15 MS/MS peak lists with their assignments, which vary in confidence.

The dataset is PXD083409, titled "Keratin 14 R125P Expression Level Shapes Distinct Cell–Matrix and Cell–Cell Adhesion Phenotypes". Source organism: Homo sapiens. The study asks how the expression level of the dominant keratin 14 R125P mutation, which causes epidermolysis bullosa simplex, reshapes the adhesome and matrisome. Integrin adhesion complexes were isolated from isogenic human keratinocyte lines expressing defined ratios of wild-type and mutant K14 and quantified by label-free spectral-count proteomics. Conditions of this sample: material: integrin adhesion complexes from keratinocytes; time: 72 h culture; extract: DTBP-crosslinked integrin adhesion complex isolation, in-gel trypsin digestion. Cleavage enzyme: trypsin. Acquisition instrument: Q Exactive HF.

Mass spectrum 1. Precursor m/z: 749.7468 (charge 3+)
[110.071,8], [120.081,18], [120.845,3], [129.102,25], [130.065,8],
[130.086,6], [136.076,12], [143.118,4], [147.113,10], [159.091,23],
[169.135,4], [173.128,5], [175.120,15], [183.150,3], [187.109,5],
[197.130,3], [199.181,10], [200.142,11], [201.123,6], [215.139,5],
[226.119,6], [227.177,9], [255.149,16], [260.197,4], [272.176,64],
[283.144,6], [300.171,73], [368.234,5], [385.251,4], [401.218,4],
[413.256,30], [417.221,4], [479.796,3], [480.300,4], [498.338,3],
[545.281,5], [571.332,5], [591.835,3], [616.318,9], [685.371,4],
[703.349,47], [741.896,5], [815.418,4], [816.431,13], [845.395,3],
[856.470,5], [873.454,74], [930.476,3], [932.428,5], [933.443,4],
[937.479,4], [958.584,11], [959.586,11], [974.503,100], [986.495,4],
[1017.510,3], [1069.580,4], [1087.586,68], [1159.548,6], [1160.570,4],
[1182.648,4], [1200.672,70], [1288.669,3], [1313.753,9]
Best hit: RDVSLGGC[Carbamidomethyl]SLNKPPFLMLLK with an M+2 precursor (0.80)
Matched peaks: {"Imm-F": 120.081, "y_1-H2O+": 129.102, "y_1-NH3+": 130.086, "y_1+": 147.113, "y_2+": 260.197, "y_8++": 479.796, "y_8++ isotope": 480.300, "b_7+": 685.371, "b_8+": 845.395, "b_9+": 932.428, "y_8+": 958.584, "y_8+ isotope": 959.586, "b_11+": 1159.548}

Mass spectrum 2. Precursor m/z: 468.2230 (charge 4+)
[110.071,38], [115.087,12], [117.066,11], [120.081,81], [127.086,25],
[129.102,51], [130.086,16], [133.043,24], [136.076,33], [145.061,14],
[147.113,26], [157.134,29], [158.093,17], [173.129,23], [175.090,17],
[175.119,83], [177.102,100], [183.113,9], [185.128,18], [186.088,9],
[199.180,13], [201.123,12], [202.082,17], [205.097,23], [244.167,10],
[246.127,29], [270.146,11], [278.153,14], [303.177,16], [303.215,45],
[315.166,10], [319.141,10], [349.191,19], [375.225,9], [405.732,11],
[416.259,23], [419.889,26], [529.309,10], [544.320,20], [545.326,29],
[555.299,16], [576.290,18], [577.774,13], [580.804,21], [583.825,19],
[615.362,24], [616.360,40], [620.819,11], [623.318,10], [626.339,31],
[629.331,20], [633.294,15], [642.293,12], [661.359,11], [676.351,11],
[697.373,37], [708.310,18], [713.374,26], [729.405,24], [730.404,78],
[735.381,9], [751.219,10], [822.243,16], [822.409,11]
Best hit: unidentified

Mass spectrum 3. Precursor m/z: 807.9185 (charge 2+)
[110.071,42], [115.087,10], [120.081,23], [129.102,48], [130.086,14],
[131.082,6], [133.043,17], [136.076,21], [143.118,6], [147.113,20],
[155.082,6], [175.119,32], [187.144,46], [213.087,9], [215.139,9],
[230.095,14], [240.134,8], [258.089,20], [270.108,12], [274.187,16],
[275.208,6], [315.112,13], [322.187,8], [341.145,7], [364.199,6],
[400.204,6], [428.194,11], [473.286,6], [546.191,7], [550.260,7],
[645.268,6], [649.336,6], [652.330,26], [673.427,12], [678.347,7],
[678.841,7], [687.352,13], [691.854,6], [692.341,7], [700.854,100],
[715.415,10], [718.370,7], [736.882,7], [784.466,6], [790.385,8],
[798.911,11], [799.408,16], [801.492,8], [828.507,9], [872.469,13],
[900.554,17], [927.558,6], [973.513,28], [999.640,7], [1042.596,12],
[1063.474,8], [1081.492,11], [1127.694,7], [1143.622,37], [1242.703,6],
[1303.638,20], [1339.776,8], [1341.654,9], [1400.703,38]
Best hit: TLPC[Carbamidomethyl]GLTK[Carbamidomethyl]TYTFR (0.90)
Theoretical neutral mass: 1613.8236 Da | Matched intensity: 52% | Backbone bonds with an ion: 8 of 12 | Protein: Laminin subunit gamma-2 (LAMC2, Q13753) | Location: 306-318 | Taxon: Homo sapiens | Order taken from the database: T1-L2, G5-L6, T9-T11
Matched peaks: {"Imm-F": 120.081, "Imm-C(cam)": 133.043, "Imm-Y": 136.076, "y_1+": 175.119, "a_2+": 187.144, "b_2+": 215.139, "int(PC[Carbamidomethyl]G)": 315.112, "y_2+": 322.187, "int(LPC[Carbamidomethyl]G)": 428.194, "y_10++": 652.330, "y_5+": 687.352, "y_11-H2O++": 691.854, "y_11-NH3++": 692.341, "y_11++": 700.854, "parent-H2O++": 798.911, "parent-NH3++": 799.408, "y_6+": 872.469, "y_7+": 973.513, "y_9+": 1143.622, "y_10+": 1303.638, "y_11+": 1400.703}

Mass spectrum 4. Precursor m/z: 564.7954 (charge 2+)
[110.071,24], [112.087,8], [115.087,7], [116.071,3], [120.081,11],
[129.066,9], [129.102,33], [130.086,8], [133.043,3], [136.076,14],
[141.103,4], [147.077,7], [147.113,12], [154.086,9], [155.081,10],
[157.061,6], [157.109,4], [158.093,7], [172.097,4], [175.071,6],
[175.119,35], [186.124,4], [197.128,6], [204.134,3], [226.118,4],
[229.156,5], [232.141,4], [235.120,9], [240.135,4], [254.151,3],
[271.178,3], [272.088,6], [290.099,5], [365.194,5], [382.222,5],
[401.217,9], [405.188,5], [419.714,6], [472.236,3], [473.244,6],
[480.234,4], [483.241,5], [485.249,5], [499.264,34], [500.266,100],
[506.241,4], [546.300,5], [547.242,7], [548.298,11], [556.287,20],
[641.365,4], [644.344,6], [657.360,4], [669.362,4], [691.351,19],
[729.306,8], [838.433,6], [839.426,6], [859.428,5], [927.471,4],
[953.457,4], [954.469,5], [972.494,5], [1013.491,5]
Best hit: RGVGDAINNGR (0.99)
Theoretical neutral mass: 1127.5796 Da | Matched intensity: 17% | Backbone bonds with an ion: 6 of 10 | Protein: Laminin subunit alpha-3 (LAMA3, Q16787) | Location: 2668-2678 | Taxon: Homo sapiens | Order taken from the database: G2-D5
Matched peaks: {"Imm-R-NH3": 112.087, "y_1-H2O+": 157.109, "y_1-NH3+": 158.093, "y_1+": 175.119, "y_2+": 232.141, "b_5+": 485.249, "b_6+": 556.287, "y_6+": 644.344, "b_7+": 669.362, "b_10+": 954.469, "y_10+": 972.494}

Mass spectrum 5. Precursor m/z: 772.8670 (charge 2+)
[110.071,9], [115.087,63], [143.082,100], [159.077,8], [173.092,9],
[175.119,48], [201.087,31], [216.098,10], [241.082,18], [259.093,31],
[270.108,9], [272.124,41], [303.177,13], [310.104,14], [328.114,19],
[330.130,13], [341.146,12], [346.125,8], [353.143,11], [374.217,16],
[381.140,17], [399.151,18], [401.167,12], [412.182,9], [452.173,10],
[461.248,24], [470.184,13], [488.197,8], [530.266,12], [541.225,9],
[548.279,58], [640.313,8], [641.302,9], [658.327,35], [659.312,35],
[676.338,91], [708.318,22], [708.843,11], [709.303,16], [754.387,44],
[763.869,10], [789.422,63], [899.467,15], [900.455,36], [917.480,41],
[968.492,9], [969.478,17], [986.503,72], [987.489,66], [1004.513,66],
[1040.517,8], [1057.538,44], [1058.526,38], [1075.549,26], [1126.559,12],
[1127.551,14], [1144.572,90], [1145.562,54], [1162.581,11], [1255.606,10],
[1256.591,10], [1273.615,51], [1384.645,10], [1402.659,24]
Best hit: AAEESAS[Dehydrated]QIQSSAQR (0.85)
Theoretical neutral mass: 1543.7227 Da | Matched intensity: 72% | Backbone bonds with an ion: 13 of 14 | Protein: Laminin subunit beta-3 (LAMB3, Q13751) | Location: 855-869 | Taxon: Homo sapiens | Order taken from the database: none
Matched peaks: {"a_2+": 115.087, "b_2+": 143.082, "int(SA)": 159.077, "int(AE-CO)": 173.092, "y_1+": 175.119, "int(AE)": 201.087, "int(QS)": 216.098, "int(EE-H2O)": 241.082, "int(EE)": 259.093, "b_3+": 272.124, "y_2+": 303.177, "int(EES-H2O)": 328.114, "int(AEE)": 330.130, "int(EES)": 346.125, "y_3+": 374.217, "b_4+": 401.167, "y_4+": 461.248, "b_5-H2O+": 470.184, "b_5+": 488.197, "y_5-H2O+": 530.266, "b_6-H2O+": 541.225, "y_5+": 548.279, "y_6-H2O+": 658.327, "y_6-NH3+": 659.312, "y_6+": 676.338, "parent-H2O++": 763.869, "y_7+": 789.422, "y_8-H2O+": 899.467, "y_8-NH3+": 900.455, "y_8+": 917.480, "y_9-H2O+": 968.492, "y_9-NH3+": 969.478, "y_9+": 986.503, "y_10-NH3+": 1040.517, "y_10+": 1057.538, "y_11-H2O+": 1126.559, "y_11-NH3+": 1127.551, "y_11+": 1144.572, "y_12-H2O+": 1255.606, "y_12-NH3+": 1256.591, "y_12+": 1273.615, "y_13-H2O+": 1384.645, "y_13+": 1402.659}

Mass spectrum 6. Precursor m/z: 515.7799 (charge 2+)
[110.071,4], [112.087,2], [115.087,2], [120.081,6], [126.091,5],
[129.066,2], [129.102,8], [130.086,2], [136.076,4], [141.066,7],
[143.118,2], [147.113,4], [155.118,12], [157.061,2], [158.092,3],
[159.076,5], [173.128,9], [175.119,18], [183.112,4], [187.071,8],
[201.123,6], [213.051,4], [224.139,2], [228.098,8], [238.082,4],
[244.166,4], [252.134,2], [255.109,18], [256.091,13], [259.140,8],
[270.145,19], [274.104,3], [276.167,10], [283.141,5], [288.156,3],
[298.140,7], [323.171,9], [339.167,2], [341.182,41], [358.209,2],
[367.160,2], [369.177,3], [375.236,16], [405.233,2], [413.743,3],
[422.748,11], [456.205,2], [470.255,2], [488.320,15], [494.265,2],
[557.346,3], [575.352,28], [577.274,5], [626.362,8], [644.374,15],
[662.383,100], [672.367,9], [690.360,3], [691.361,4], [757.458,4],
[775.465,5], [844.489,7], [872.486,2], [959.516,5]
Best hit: ADS[Dehydrated]LSSLVTR (0.80); ADSLS[Dehydrated]SLVTR (0.10)
Protein: Laminin subunit gamma-2 (LAMC2, Q13753) | Location: 878-887 | Taxon: Homo sapiens
Matched peaks (best match): {"Imm-R-NH3": 112.087, "int(S[Dehydrated]L-CO)": 155.118, "y_1-NH3+": 158.092, "a_2+": 159.076, "int(LS-CO)": 173.128, "y_1+": 175.119, "int(S[Dehydrated]L)": 183.112, "b_2+": 187.071, "int(LS)": 201.123, "a_3+": 228.098, "b_3-H2O+": 238.082, "int(S[Dehydrated]LS-H2O)": 252.134, "b_3+": 256.091, "y_2-NH3+": 259.140, "int(S[Dehydrated]LS)": 270.145, "y_2+": 276.167, "int(LSS)": 288.156, "int(DS[Dehydrated]L)": 298.140, "a_4+": 341.182, "y_3-NH3+": 358.209, "b_4+": 369.177, "y_3+": 375.236, "y_8-H2O++": 413.743, "y_8++": 422.748, "b_5+": 456.205, "y_4+": 488.320, "y_5-H2O+": 557.346, "y_5+": 575.352, "y_6-H2O+": 644.374, "y_6+": 662.383, "y_7-H2O+": 757.458, "y_7+": 775.465, "y_8+": 844.489, "y_9+": 959.516}

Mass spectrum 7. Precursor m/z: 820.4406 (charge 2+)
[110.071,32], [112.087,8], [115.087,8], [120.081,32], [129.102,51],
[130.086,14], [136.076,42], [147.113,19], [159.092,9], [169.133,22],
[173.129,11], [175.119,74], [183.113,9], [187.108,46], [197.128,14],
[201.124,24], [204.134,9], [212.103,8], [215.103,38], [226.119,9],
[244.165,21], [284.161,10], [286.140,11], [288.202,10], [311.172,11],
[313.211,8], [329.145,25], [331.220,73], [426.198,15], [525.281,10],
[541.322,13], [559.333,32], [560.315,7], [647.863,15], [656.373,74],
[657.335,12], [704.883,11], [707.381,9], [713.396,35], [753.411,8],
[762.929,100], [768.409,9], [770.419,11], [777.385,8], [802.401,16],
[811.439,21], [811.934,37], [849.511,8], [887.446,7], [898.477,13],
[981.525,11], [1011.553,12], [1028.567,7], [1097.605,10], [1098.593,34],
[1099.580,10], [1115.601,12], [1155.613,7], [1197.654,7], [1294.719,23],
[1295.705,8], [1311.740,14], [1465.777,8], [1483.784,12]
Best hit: DVNPVSLQLDLDRR (0.99)
Theoretical neutral mass: 1638.8689 Da | Matched intensity: 68% | Backbone bonds with an ion: 7 of 13 | Protein: Laminin subunit beta-3 (LAMB3, Q13751) | Location: 100-113 | Taxon: Homo sapiens | Order taken from the database: V5-D10, L11-D12
Matched peaks: {"Imm-R-NH3": 112.087, "int(PV-CO)": 169.133, "int(SL-CO)": 173.129, "y_1+": 175.119, "int(SL-H2O)": 183.113, "a_2+": 187.108, "int(PV)": 197.128, "int(SL)": 201.124, "int(NP)": 212.103, "b_2+": 215.103, "int(PVS)": 284.161, "int(VNP)": 311.172, "y_2-H2O+": 313.211, "b_3+": 329.145, "y_2+": 331.220, "b_4+": 426.198, "y_4-H2O+": 541.322, "y_4+": 559.333, "y_11-NH3++": 647.863, "y_11++": 656.373, "y_5-NH3+": 657.335, "y_12-NH3++": 704.883, "b_7-H2O+": 707.381, "y_12++": 713.396, "y_13++": 762.929, "y_6-NH3+": 770.419, "parent-H2O++": 811.439, "parent-NH3++": 811.934, "y_7-NH3+": 898.477, "y_8-NH3+": 1011.553, "y_9-H2O+": 1097.605, "y_9-NH3+": 1098.593, "y_10-NH3+": 1197.654, "y_11-NH3+": 1294.719, "y_11+": 1311.740, "b_13+": 1465.777}

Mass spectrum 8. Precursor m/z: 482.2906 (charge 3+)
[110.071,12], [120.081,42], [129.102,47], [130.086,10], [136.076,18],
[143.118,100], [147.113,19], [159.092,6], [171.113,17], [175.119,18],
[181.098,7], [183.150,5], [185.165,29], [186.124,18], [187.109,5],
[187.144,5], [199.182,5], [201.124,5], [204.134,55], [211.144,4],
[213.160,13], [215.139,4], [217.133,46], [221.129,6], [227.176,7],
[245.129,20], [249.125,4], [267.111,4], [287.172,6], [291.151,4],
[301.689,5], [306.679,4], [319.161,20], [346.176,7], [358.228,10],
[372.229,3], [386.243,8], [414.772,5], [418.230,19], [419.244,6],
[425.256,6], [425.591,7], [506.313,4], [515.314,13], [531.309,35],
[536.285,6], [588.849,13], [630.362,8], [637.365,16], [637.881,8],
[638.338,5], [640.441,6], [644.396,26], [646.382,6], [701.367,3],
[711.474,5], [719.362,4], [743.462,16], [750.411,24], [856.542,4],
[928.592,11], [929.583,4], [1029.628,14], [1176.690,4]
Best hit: GIPFTGKVLLVDGK with an M+1 precursor (0.99)
Theoretical neutral mass: 1442.8497 Da | Matched intensity: 75% | Backbone bonds with an ion: 11 of 13 | Protein: Alpha-2-macroglobulin (A2M, Q7SIH1) | Location: 362-375 | Taxon: Bos taurus | Order taken from the database: G1-I2, G6-K7
Matched peaks: {"Imm-F": 120.081, "y_1-H2O+": 129.102, "y_1-NH3+": 130.086, "a_2+": 143.118, "y_1+": 147.113, "b_2+": 171.113, "int(IP-CO)": 183.150, "int(VL-CO)": 185.165, "y_2-H2O+": 186.124, "y_2-NH3+": 187.109, "int(LL-CO)": 199.182, "y_2+": 204.134, "int(IP)": 211.144, "int(VL)": 213.160, "int(PF-CO)": 217.133, "int(FT-CO)": 221.129, "int(LL)": 227.176, "int(PF)": 245.129, "int(FT)": 249.125, "int(TGK)": 287.172, "y_3+": 319.161, "int(PFT)": 346.176, "y_4+": 418.230, "y_12+++": 425.256, "y_12+++ isotope": 425.591, "y_10-H2O++": 506.313, "y_10++": 515.314, "y_5+": 531.309, "y_11++": 588.849, "int(PFTGKV)": 630.362, "y_6+": 644.396, "y_7+": 743.462, "y_9+": 928.592, "y_10+": 1029.628, "y_11+": 1176.690}

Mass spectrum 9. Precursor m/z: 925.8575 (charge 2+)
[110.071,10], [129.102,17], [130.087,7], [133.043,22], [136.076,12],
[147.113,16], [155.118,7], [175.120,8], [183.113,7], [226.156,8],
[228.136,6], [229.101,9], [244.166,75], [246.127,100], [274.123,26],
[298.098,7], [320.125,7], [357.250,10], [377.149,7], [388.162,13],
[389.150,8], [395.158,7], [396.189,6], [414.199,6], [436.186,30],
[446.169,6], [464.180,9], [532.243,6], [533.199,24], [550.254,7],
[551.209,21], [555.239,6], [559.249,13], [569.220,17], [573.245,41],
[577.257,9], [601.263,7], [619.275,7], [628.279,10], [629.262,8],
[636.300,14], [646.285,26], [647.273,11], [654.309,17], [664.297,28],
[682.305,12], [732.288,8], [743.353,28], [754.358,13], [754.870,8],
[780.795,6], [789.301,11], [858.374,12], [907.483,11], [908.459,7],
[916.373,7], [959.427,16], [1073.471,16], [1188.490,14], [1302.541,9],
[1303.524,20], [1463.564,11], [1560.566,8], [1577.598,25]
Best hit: C[Carbamidomethyl]LNC[Carbamidomethyl]N[Deamidated]DNTDGIHC[Carbamidomethyl]EK (0.98)
Theoretical neutral mass: 1849.7029 Da | Matched intensity: 50% | Backbone bonds with an ion: 11 of 14 | Protein: Laminin subunit gamma-2 (LAMC2, Q13753) | Location: 53-67 | Taxon: Homo sapiens | Order taken from the database: C1-L2, G10-I11, C13-E14
Matched peaks: {"Imm-H": 110.071, "y_1-H2O+": 129.102, "y_1-NH3+": 130.087, "a_1+": 133.043, "y_1+": 147.113, "int(LN)": 228.136, "a_2+": 246.127, "b_2+": 274.123, "int(HC[Carbamidomethyl])": 298.098, "b_3+": 388.162, "y_3+": 436.186, "y_4-H2O+": 555.239, "y_4+": 573.245, "y_12++": 732.288, "y_6+": 743.353, "y_13-NH3++": 780.795, "y_13++": 789.301, "y_7+": 858.374, "y_8+": 959.427, "y_9+": 1073.471, "y_10+": 1188.490, "y_11+": 1303.524, "y_12+": 1463.564, "y_13-NH3+": 1560.566, "y_13+": 1577.598}

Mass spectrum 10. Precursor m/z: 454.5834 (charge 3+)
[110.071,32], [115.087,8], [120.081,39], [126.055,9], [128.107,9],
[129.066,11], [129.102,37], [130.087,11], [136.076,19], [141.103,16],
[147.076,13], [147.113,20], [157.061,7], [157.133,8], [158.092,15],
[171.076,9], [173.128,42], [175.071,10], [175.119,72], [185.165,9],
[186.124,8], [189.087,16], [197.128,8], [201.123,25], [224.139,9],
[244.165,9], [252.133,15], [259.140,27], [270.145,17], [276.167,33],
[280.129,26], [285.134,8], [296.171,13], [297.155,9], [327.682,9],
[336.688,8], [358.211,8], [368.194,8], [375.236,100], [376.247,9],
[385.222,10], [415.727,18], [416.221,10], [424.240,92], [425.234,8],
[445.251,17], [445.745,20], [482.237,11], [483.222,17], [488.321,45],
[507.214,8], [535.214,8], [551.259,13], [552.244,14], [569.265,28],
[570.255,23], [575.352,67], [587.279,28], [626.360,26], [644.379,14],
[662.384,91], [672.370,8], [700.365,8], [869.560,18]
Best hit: QK[Carbamidomethyl]ADSLSSLVTR (0.75)
Matched peaks: {"int(SS-CO)": 147.076, "int(SS-H2O)": 157.061, "y_1-NH3+": 158.092, "int(SL-CO)": 173.128, "int(SS)": 175.071, "y_1+": 175.119, "int(SL)": 201.123, "y_2-NH3+": 259.140, "y_2+": 276.167, "b_2-H2O+": 296.171, "b_2-NH3+": 297.155, "y_3-NH3+": 358.211, "b_3-NH3+": 368.194, "y_3+": 375.236, "b_3+": 385.222, "b_4-H2O+": 482.237, "b_4-NH3+": 483.222, "y_4+": 488.321, "b_5-H2O+": 569.265, "b_5-NH3+": 570.255, "y_5+": 575.352, "b_5+": 587.279, "y_6-H2O+": 644.379, "y_6+": 662.384, "a_6+": 672.370, "b_6+": 700.365}

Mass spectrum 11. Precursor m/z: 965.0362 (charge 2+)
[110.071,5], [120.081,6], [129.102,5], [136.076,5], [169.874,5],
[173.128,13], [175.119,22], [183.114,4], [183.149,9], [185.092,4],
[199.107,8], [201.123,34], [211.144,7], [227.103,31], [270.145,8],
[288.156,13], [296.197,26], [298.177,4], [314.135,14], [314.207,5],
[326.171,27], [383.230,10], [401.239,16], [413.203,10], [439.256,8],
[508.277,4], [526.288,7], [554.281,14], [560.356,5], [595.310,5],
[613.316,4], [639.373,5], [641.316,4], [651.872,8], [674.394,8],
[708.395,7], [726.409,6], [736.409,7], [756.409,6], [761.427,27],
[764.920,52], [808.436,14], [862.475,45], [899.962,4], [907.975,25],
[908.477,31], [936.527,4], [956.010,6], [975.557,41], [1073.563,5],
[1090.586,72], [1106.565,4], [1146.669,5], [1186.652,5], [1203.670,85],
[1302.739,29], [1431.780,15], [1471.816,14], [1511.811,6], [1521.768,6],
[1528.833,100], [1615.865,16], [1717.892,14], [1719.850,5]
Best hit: LSLSPEVLDLTSNSLK[Carbamidomethyl]R (0.70)
Matched peaks: {"a_2+": 173.128, "y_1+": 175.119, "b_2-H2O+": 183.114, "int(SP)": 185.092, "int(PE-CO)": 199.107, "b_2+": 201.123, "int(PE)": 227.103, "int(SLS-H2O)": 270.145, "int(SLS)": 288.156, "b_3-H2O+": 296.197, "int(LSP)": 298.177, "int(SPE)": 314.135, "b_3+": 314.207, "int(PEV)": 326.171, "b_4-H2O+": 383.230, "b_4+": 401.239, "int(SPEV)": 413.203, "int(PEVL)": 439.256, "int(PEVLD)": 554.281, "y_4+": 560.356, "y_11++": 651.872, "y_5+": 674.394, "b_7-H2O+": 708.395, "b_7+": 726.409, "y_13-NH3++": 756.409, "y_6+": 761.427, "y_13++": 764.920, "y_14++": 808.436, "y_7+": 862.475, "y_8+": 975.557, "y_9-NH3+": 1073.563, "y_9+": 1090.586, "y_10-NH3+": 1186.652, "y_10+": 1203.670, "y_11+": 1302.739, "y_12+": 1431.780, "y_13-NH3+": 1511.811, "y_13+": 1528.833, "y_14+": 1615.865}

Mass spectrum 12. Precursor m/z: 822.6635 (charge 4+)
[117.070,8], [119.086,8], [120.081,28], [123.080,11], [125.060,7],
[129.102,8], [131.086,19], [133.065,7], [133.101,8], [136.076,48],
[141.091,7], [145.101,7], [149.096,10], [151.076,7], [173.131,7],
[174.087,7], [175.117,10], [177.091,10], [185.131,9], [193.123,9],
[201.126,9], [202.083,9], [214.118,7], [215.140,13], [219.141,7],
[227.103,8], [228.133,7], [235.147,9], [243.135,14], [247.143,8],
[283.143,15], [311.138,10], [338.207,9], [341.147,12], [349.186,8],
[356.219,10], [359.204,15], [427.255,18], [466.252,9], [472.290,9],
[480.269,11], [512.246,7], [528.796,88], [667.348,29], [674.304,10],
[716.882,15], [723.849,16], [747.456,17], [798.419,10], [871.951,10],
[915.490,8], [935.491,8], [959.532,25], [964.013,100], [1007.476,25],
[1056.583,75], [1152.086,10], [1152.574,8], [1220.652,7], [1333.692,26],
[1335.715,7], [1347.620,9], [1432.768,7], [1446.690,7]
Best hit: NSNTLLNLDPENVVFYVGGYPPDFKLPSR plus a sodium ion in place of a proton (+21.982 Da), site not determined (0.90)
Protein: Laminin subunit alpha-3 (LAMA3, Q16787) | Location: 2524-2552 | Taxon: Homo sapiens
Matched peaks: {"Imm-F": 120.081, "Imm-Y": 136.076, "a_2+": 174.087, "y_1+": 175.117, "b_2+": 202.083, "int(NV)": 214.118, "int(TL)": 215.140, "y_4-NH3++": 228.133, "int(VF)": 247.143, "int(FY-CO)": 283.143, "int(FY)": 311.138, "y_3+": 359.204, "y_4+": 472.290, "y_8++": 480.269, "b_5-H2O+": 512.246, "y_9++": 528.796, "y_12++": 667.348, "y_13++": 716.882, "y_6+": 747.456, "y_14++": 798.419, "y_15++": 871.951, "y_8+": 959.532, "y_9+": 1056.583, "y_20++": 1152.086, "y_12+": 1333.692, "b_12+": 1347.620, "y_13+": 1432.768, "b_13+": 1446.690}

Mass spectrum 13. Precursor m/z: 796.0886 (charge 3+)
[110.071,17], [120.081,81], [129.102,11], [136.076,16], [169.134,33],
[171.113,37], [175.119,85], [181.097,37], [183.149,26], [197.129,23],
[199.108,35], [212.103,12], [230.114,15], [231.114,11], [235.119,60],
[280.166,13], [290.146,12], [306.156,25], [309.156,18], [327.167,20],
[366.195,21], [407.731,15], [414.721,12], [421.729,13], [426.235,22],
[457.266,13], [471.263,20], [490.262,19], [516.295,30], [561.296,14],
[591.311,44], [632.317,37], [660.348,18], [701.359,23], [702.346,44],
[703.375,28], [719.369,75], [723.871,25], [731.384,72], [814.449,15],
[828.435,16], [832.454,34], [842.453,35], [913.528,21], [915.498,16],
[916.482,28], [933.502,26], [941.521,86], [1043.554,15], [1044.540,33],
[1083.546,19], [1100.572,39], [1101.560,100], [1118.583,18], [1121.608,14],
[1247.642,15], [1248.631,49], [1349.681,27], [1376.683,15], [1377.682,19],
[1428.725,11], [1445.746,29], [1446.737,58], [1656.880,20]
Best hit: no confident match

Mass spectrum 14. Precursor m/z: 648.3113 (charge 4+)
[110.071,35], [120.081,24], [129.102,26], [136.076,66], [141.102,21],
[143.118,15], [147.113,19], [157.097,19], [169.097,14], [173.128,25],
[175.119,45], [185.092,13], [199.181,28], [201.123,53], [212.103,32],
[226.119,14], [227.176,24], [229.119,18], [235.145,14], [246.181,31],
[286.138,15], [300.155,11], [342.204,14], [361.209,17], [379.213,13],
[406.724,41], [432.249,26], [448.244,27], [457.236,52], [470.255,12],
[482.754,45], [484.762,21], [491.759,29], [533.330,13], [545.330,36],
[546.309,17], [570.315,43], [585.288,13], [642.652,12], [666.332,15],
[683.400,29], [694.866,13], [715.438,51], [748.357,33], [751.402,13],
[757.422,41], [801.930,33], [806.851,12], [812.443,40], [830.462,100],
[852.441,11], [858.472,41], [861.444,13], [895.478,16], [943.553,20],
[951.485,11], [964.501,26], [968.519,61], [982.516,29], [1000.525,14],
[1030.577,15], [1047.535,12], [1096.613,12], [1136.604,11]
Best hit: SPQTYM[Oxidation]DGLLHYVSVISDNSGLR + a sodium ion in place of a proton (+21.982 Da) (site open) (0.35)
Matched peaks: {"Imm-H": 110.071, "Imm-Y": 136.076, "a_2+": 157.097, "y_1+": 175.119, "b_2+": 185.092, "y_7+": 748.357, "b_14-H2O++": 806.851, "y_8+": 861.444, "y_10+": 1047.535}

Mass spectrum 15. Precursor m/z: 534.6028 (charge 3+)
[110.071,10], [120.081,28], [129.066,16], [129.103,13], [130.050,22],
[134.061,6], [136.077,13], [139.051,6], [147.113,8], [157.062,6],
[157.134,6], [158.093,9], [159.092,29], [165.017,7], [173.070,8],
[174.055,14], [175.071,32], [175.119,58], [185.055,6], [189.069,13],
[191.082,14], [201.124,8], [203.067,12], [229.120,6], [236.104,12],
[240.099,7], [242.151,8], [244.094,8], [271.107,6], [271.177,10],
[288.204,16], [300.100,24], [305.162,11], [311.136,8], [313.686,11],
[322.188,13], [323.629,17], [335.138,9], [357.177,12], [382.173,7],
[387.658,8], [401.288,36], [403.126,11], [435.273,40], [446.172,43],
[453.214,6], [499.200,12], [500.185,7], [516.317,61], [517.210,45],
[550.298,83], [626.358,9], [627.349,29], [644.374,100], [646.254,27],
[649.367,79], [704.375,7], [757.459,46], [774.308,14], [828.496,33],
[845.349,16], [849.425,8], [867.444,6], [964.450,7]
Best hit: [Acetyl]-M[Oxidation]QQAEQALQDILR (0.85)
Theoretical neutral mass: 1600.7879 Da | Matched intensity: 52% | Backbone bonds with an ion: 10 of 12 | Protein: Laminin subunit gamma-2 (LAMC2, Q13753) | Location: 653-665 | Taxon: Homo sapiens | Order taken from the database: M1-Q3
Matched peaks: {"y_1-NH3+": 158.093, "y_1+": 175.119, "int(DI-CO)": 201.124, "int(DI)": 229.120, "int(LQ)": 242.151, "int(QD)": 244.094, "y_2-NH3+": 271.177, "y_2+": 288.204, "b_2-H2O+": 300.100, "y_5-H2O++": 313.686, "int(LQD)": 357.177, "b_3-CH4SO+": 382.173, "y_3+": 401.288, "b_3+": 446.172, "b_4-H2O+": 499.200, "b_4-NH3+": 500.185, "y_4+": 516.317, "b_4+": 517.210, "y_5-H2O+": 626.358, "y_5-NH3+": 627.349, "y_5+": 644.374, "b_5+": 646.254, "y_6+": 757.459, "b_6+": 774.308, "y_7+": 828.496, "b_7+": 845.349}